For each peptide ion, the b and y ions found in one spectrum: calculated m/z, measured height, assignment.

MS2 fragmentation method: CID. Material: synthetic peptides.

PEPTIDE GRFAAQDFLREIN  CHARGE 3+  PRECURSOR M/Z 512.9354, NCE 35
mz:316.169 | abundance:36 | annotation:b6++
mz:373.683 | abundance:36 | annotation:b7++
mz:396.224 | abundance:36 | annotation:y6++
mz:447.217 | abundance:167 | annotation:b8++
mz:453.738 | abundance:36 | annotation:y7++
mz:503.272 | abundance:60 | annotation:b5+
mz:531.289 | abundance:71 | annotation:y4+
mz:581.809 | abundance:48 | annotation:b10++
mz:631.331 | abundance:24 | annotation:b6+
mz:644.373 | abundance:119 | annotation:y5+
mz:646.331 | abundance:167 | annotation:b11++
mz:702.873 | abundance:1000 | annotation:b12++
mz:746.358 | abundance:24 | annotation:b7+
mz:791.441 | abundance:24 | annotation:y6+
mz:906.468 | abundance:24 | annotation:y7+

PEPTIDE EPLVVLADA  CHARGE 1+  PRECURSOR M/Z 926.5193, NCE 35
mz:439.255 | abundance:76 | annotation:b4+
mz:488.271 | abundance:76 | annotation:y5+
mz:538.324 | abundance:261 | annotation:b5+
mz:587.340 | abundance:43 | annotation:y6+
mz:651.408 | abundance:554 | annotation:b6+
mz:700.424 | abundance:22 | annotation:y7+
mz:722.445 | abundance:1000 | annotation:b7+
mz:837.472 | abundance:891 | annotation:b8+

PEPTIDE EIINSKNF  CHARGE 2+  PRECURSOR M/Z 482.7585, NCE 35
mz:166.086 | abundance:206 | annotation:y1+
mz:243.134 | abundance:238 | annotation:b2+
mz:280.129 | abundance:175 | annotation:y2+
mz:305.153 | abundance:16 | annotation:y5++
mz:356.218 | abundance:79 | annotation:b3+
mz:361.695 | abundance:524 | annotation:y6++
mz:400.219 | abundance:48 | annotation:b7++
mz:408.224 | abundance:317 | annotation:y3+
mz:418.237 | abundance:32 | annotation:y7++
mz:470.261 | abundance:127 | annotation:b4+
mz:495.256 | abundance:492 | annotation:y4+
mz:557.293 | abundance:48 | annotation:b5+
mz:609.299 | abundance:1000 | annotation:y5+
mz:685.388 | abundance:95 | annotation:b6+
mz:722.383 | abundance:571 | annotation:y6+
mz:799.431 | abundance:111 | annotation:b7+

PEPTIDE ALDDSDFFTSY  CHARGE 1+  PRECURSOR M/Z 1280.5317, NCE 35
mz:415.182 | abundance:67 | annotation:b4+
mz:502.214 | abundance:56 | annotation:b5+
mz:517.229 | abundance:56 | annotation:y4+
mz:617.241 | abundance:144 | annotation:b6+
mz:664.298 | abundance:122 | annotation:y5+
mz:764.310 | abundance:589 | annotation:b7+
mz:779.325 | abundance:33 | annotation:y6+
mz:866.357 | abundance:144 | annotation:y7+
mz:911.378 | abundance:1000 | annotation:b8+
mz:981.384 | abundance:22 | annotation:y8+
mz:1012.426 | abundance:855 | annotation:b9+
mz:1096.411 | abundance:56 | annotation:y9+
mz:1099.458 | abundance:878 | annotation:b10+

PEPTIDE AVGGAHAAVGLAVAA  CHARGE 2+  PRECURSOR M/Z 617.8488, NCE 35
mz:260.160 | abundance:20 | annotation:y3+
mz:331.198 | abundance:40 | annotation:y4+
mz:452.754 | abundance:60 | annotation:b11++
mz:488.272 | abundance:480 | annotation:b12++
mz:501.303 | abundance:50 | annotation:y6+
mz:537.806 | abundance:1000 | annotation:b13++
mz:564.289 | abundance:30 | annotation:b7+
mz:573.325 | abundance:970 | annotation:b14++
mz:582.330 | abundance:30 | annotation:y14++
mz:600.372 | abundance:50 | annotation:y7+
mz:635.326 | abundance:40 | annotation:b8+
mz:734.394 | abundance:90 | annotation:b9+
mz:904.500 | abundance:160 | annotation:b11+
mz:975.537 | abundance:210 | annotation:b12+
mz:1074.605 | abundance:60 | annotation:b13+

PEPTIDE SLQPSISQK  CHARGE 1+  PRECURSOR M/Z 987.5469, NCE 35
mz:329.182 | abundance:20 | annotation:b3+
mz:362.203 | abundance:110 | annotation:y3+
mz:475.287 | abundance:40 | annotation:y4+
mz:513.267 | abundance:80 | annotation:b5+
mz:562.320 | abundance:30 | annotation:y5+
mz:626.351 | abundance:50 | annotation:b6+
mz:659.372 | abundance:1000 | annotation:y6+
mz:713.383 | abundance:40 | annotation:b7+
mz:787.431 | abundance:30 | annotation:y7+
mz:841.441 | abundance:40 | annotation:b8+

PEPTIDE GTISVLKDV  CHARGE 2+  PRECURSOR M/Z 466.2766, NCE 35
mz:159.076 | abundance:58 | annotation:b2+
mz:233.113 | abundance:681 | annotation:y2+
mz:272.160 | abundance:58 | annotation:b3+
mz:350.224 | abundance:14 | annotation:b7++
mz:359.193 | abundance:246 | annotation:b4+
mz:361.208 | abundance:536 | annotation:y3+
mz:387.242 | abundance:565 | annotation:y7++
mz:407.737 | abundance:478 | annotation:b8++
mz:437.766 | abundance:217 | annotation:y8++
mz:458.261 | abundance:261 | annotation:b5+
mz:474.292 | abundance:1000 | annotation:y4+
mz:571.345 | abundance:464 | annotation:b6+
mz:573.361 | abundance:420 | annotation:y5+
mz:660.393 | abundance:1000 | annotation:y6+
mz:699.440 | abundance:667 | annotation:b7+
mz:773.477 | abundance:217 | annotation:y7+
mz:814.467 | abundance:609 | annotation:b8+

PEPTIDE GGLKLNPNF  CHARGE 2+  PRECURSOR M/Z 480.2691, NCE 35
mz:166.086 | abundance:177 | annotation:y1+
mz:228.134 | abundance:29 | annotation:b3+
mz:280.129 | abundance:29 | annotation:y2+
mz:340.708 | abundance:29 | annotation:b7++
mz:356.229 | abundance:118 | annotation:b4+
mz:366.706 | abundance:29 | annotation:y6++
mz:377.182 | abundance:647 | annotation:y3+
mz:397.730 | abundance:1000 | annotation:b8++
mz:423.248 | abundance:59 | annotation:y7++
mz:451.758 | abundance:118 | annotation:y8++
mz:469.313 | abundance:147 | annotation:b5+
mz:491.225 | abundance:118 | annotation:y4+
mz:583.356 | abundance:971 | annotation:b6+
mz:604.309 | abundance:59 | annotation:y5+
mz:680.409 | abundance:59 | annotation:b7+
mz:732.404 | abundance:59 | annotation:y6+
mz:794.452 | abundance:412 | annotation:b8+

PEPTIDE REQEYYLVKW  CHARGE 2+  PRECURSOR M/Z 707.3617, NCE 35
mz:333.192 | abundance:160 | annotation:y2+
mz:414.210 | abundance:10 | annotation:b3+
mz:432.261 | abundance:40 | annotation:y3+
mz:435.193 | abundance:40 | annotation:b6++
mz:491.735 | abundance:50 | annotation:b7++
mz:541.269 | abundance:40 | annotation:b8++
mz:543.252 | abundance:90 | annotation:b4+
mz:545.345 | abundance:10 | annotation:y4+
mz:605.317 | abundance:20 | annotation:b9++
mz:629.311 | abundance:10 | annotation:y9++
mz:869.379 | abundance:140 | annotation:b6+
mz:871.471 | abundance:30 | annotation:y6+
mz:982.463 | abundance:360 | annotation:b7+
mz:1081.531 | abundance:1000 | annotation:b8+
mz:1209.626 | abundance:130 | annotation:b9+

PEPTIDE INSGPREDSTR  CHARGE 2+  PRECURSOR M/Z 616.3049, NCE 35
mz:175.119 | abundance:30 | annotation:y1+
mz:228.134 | abundance:30 | annotation:b2+
mz:276.167 | abundance:20 | annotation:y2+
mz:315.166 | abundance:10 | annotation:b3+
mz:363.199 | abundance:720 | annotation:y3+
mz:430.715 | abundance:30 | annotation:y7++
mz:459.225 | abundance:80 | annotation:y8++
mz:478.226 | abundance:130 | annotation:y4+
mz:502.741 | abundance:100 | annotation:y9++
mz:529.249 | abundance:30 | annotation:b10++
mz:559.763 | abundance:70 | annotation:y10++
mz:607.268 | abundance:260 | annotation:y5+
mz:625.342 | abundance:30 | annotation:b6+
mz:754.384 | abundance:100 | annotation:b7+
mz:869.411 | abundance:1000 | annotation:b8+
mz:956.443 | abundance:40 | annotation:b9+
mz:1057.491 | abundance:100 | annotation:b10+

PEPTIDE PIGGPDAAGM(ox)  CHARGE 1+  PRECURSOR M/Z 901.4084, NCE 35
mz:325.187 | abundance:20 | annotation:b4+
mz:365.149 | abundance:40 | annotation:y4+
mz:422.240 | abundance:30 | annotation:b5+
mz:480.176 | abundance:10 | annotation:y5+
mz:537.267 | abundance:590 | annotation:b6+
mz:577.229 | abundance:250 | annotation:y6+
mz:608.304 | abundance:350 | annotation:b7+
mz:634.250 | abundance:250 | annotation:y7+
mz:679.341 | abundance:690 | annotation:b8+
mz:691.272 | abundance:1000 | annotation:y8+
mz:736.362 | abundance:260 | annotation:b9+
mz:804.356 | abundance:70 | annotation:y9+

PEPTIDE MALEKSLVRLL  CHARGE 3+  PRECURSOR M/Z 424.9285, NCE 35
mz:201.147 | abundance:10 | annotation:y3++
mz:203.085 | abundance:130 | annotation:b2+
mz:316.169 | abundance:20 | annotation:b3+
mz:350.739 | abundance:30 | annotation:y6++
mz:387.215 | abundance:30 | annotation:b7++
mz:401.287 | abundance:30 | annotation:y3+
mz:414.787 | abundance:30 | annotation:y7++
mz:445.212 | abundance:20 | annotation:b4+
mz:479.308 | abundance:90 | annotation:y8++
mz:500.355 | abundance:120 | annotation:y4+
mz:535.850 | abundance:880 | annotation:y9++
mz:571.369 | abundance:1000 | annotation:y10++
mz:573.307 | abundance:40 | annotation:b5+
mz:613.440 | abundance:10 | annotation:y5+
mz:700.472 | abundance:30 | annotation:y6+

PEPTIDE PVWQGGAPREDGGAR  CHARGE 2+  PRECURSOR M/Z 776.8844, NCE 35
mz:360.199 | abundance:570 | annotation:y4+
mz:383.208 | abundance:20 | annotation:b3+
mz:429.215 | abundance:20 | annotation:y8++
mz:475.226 | abundance:80 | annotation:y5+
mz:493.244 | abundance:30 | annotation:y10++
mz:511.266 | abundance:40 | annotation:b4+
mz:521.755 | abundance:30 | annotation:y11++
mz:568.288 | abundance:20 | annotation:b5+
mz:585.784 | abundance:10 | annotation:y12++
mz:597.289 | abundance:10 | annotation:b11++
mz:604.269 | abundance:30 | annotation:y6+
mz:625.309 | abundance:20 | annotation:b6+
mz:678.824 | abundance:140 | annotation:y13++
mz:689.829 | abundance:10 | annotation:b14++
mz:696.346 | abundance:40 | annotation:b7+
mz:728.358 | abundance:40 | annotation:y14++
mz:760.370 | abundance:60 | annotation:y7+
mz:857.422 | abundance:20 | annotation:y8+
mz:949.500 | abundance:30 | annotation:b9+
mz:1042.502 | abundance:20 | annotation:y11+
mz:1078.543 | abundance:110 | annotation:b10+
mz:1193.570 | abundance:1000 | annotation:b11+
mz:1378.650 | abundance:70 | annotation:b14+